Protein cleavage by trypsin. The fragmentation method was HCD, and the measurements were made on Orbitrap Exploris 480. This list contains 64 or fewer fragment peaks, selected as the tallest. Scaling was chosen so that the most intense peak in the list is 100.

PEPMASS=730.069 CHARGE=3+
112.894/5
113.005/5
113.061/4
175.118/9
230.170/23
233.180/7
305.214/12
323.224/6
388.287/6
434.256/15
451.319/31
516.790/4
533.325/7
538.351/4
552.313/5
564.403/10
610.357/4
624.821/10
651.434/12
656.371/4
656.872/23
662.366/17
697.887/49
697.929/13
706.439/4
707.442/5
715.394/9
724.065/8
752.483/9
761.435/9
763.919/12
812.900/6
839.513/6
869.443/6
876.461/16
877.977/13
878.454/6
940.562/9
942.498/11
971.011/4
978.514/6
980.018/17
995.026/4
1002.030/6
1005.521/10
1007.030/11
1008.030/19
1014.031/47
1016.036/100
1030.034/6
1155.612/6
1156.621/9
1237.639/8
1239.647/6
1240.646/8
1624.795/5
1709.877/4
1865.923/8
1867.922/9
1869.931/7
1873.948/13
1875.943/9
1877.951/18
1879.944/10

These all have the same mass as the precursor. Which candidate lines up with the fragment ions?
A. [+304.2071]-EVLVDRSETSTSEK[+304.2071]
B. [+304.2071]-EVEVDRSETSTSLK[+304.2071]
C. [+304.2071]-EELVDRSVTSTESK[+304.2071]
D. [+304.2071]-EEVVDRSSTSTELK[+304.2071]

B, peptide [+304.2071]-EVEVDRSETSTSLK[+304.2071]. The counts of b and y ions that match are 6 for A, 18 for B, 5 for C and 14 for D.

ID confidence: 0.99
Peak annotations: 305.214 cleaved tag; 434.256 b1; 451.319 y1; 533.325 b2; 564.403 y2; 624.821 b8^2+; 651.434 y3; 656.872 y9^2+; 662.366 b3; 724.065 parent-18^3+; 752.483 y4; 761.435 b4; 763.919 y11^2+; 812.900 b12^2+; 839.513 y5; 869.443 b13^2+; 876.461 b5; 877.977 y13^2+; 940.562 y6; 1624.795 b12